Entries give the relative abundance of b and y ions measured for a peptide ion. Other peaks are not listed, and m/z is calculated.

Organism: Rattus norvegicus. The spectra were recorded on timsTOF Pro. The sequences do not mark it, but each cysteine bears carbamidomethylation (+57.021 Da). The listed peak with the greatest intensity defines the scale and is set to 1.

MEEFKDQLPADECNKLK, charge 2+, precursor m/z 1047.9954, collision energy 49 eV
(390.133 | 0.93) "b3"
(662.365 | 0.67) "y5"
(780.323 | 0.70) "b6"
(791.408 | 1.00) "y6"
(908.382 | 0.57) "b7"
(1021.466 | 0.71) "b8"
(1074.525 | 0.64) "y9"
(1187.609 | 0.66) "y10"
(1189.556 | 0.49) "b10"

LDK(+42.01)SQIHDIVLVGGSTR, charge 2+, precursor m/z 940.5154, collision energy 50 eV
(276.167 | 0.48) "y2"
(363.199 | 0.61) "y3"
(399.224 | 0.50) "b3"
(420.220 | 0.29) "y4"
(477.242 | 1.00) "y5"
(486.256 | 0.37) "b4"
(576.310 | 0.49) "y6"
(614.314 | 0.86) "b5"
(689.394 | 0.67) "y7"
(727.398 | 0.68) "b6"
(788.462 | 0.69) "y8"
(864.457 | 0.33) "b7"
(901.547 | 0.77) "y9"
(979.484 | 0.74) "b8"
(1016.573 | 0.76) "y10"
(1092.568 | 0.31) "b9"
(1153.632 | 0.57) "y11"
(1191.637 | 0.19) "b10"
(1266.716 | 0.34) "y12"
(1304.721 | 0.08) "b11"
(1394.775 | 0.26) "y13"
(1403.789 | 0.11) "b12"
(1517.832 | 0.32) "b14"

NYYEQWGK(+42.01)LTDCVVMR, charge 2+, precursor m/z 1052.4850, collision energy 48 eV
(278.114 | 0.38) "b2"
(306.159 | 0.44) "y2"
(405.228 | 0.34) "y3"
(441.177 | 1.00) "b3"
(504.296 | 0.36) "y4"
(570.219 | 0.68) "b4"
(664.327 | 0.59) "y5"
(698.278 | 0.54) "b5"
(779.354 | 0.54) "y6"
(880.402 | 0.78) "y7"
(884.357 | 0.64) "b6"
(941.379 | 0.35) "b7"
(993.486 | 0.58) "y8"
(1111.484 | 0.39) "b8"
(1163.591 | 0.18) "y9"
(1220.613 | 0.51) "y10"
(1224.568 | 0.19) "b9"
(1325.616 | 0.22) "b10"
(1406.692 | 0.27) "y11"
(1440.643 | 0.21) "b11"
(1534.750 | 0.11) "y12"
(1663.793 | 0.11) "y13"

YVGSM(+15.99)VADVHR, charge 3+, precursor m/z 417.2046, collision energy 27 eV
(407.193 | 0.86) "b4"
(411.246 | 0.80) "y3"
(494.237 | 0.80) "y9++"
(526.273 | 0.88) "y4"
(597.310 | 0.76) "y5"
(653.296 | 0.51) "b6"
(696.379 | 1.00) "y6"
(987.468 | 0.15) "y9"

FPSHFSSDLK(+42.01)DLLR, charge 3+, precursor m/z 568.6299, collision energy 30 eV
(288.203 | 0.59) "y2"
(343.713 | 0.79) "y5++"
(400.255 | 0.66) "y6++"
(401.287 | 0.15) "y3"
(469.219 | 0.43) "b4"
(516.314 | 1.00) "y4"
(686.420 | 0.54) "y5"
(686.865 | 0.56) "y11++"
(730.381 | 0.37) "y12++"
(778.907 | 0.61) "y13++"
(790.352 | 0.16) "b7"
(799.504 | 0.24) "y6"
(905.379 | 0.51) "b8"
(914.531 | 0.27) "y7"
(1001.563 | 0.19) "y8"
(1018.463 | 0.29) "b9"
(1088.595 | 0.38) "y9"

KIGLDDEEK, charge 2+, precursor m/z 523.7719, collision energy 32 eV
(276.155 | 0.56) "y2"
(405.198 | 0.52) "y3"
(520.225 | 0.07) "y4"
(527.319 | 0.39) "b5"
(635.252 | 0.47) "y5"
(642.346 | 0.20) "b6"
(748.336 | 0.11) "y6"
(771.388 | 0.20) "b7"
(805.357 | 1.00) "y7"
(900.431 | 0.29) "b8"
(918.441 | 0.71) "y8"

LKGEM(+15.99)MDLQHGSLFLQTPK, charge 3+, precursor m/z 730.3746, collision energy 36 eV
(244.166 | 0.61) "y2"
(345.213 | 0.70) "y3"
(467.722 | 0.69) "b8++"
(473.272 | 0.54) "y4"
(564.314 | 0.58) "y10++"
(586.356 | 0.64) "y5"
(600.281 | 0.35) "b10++"
(628.792 | 0.50) "b11++"
(684.885 | 0.65) "y12++"
(728.850 | 0.66) "b13++"
(733.424 | 0.61) "y6"
(821.353 | 0.86) "b7"
(846.508 | 0.65) "y7"
(881.437 | 0.74) "y15++"
(922.955 | 0.56) "b16++"
(933.540 | 0.59) "y8"
(974.469 | 1.00) "y17++"
(990.562 | 0.49) "y9"
(1038.516 | 0.66) "y18++"
(1127.621 | 0.45) "y10"
(1483.790 | 0.21) "y13"

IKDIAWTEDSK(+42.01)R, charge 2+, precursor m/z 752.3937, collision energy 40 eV
(345.224 | 0.25) "y2"
(357.213 | 0.28) "b3"
(432.257 | 0.20) "y3"
(470.297 | 0.17) "b4"
(541.334 | 0.24) "b5"
(547.283 | 0.22) "y4"
(676.326 | 0.23) "y5"
(727.414 | 0.30) "b6"
(777.374 | 0.21) "y6"
(828.461 | 0.07) "b7"
(963.453 | 0.54) "y7"
(1034.490 | 1.00) "y8"
(1072.531 | 0.03) "b9"
(1147.574 | 0.21) "y9"
(1262.601 | 0.25) "y10"

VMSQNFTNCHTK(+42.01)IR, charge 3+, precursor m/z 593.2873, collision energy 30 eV
(446.207 | 0.33) "b4"
(458.309 | 0.50) "y3"
(485.748 | 0.36) "y7++"
(536.272 | 0.26) "y8++"
(559.356 | 0.59) "y4"
(609.806 | 0.52) "y9++"
(610.253 | 0.43) "b10++"
(666.828 | 0.37) "y10++"
(696.415 | 0.17) "y5"
(707.318 | 0.05) "b6"
(730.857 | 0.33) "y11++"
(774.373 | 1.00) "y12++"
(839.893 | 0.21) "y13++"
(856.446 | 0.16) "y6"
(970.489 | 0.20) "y7"
(1071.536 | 0.20) "y8"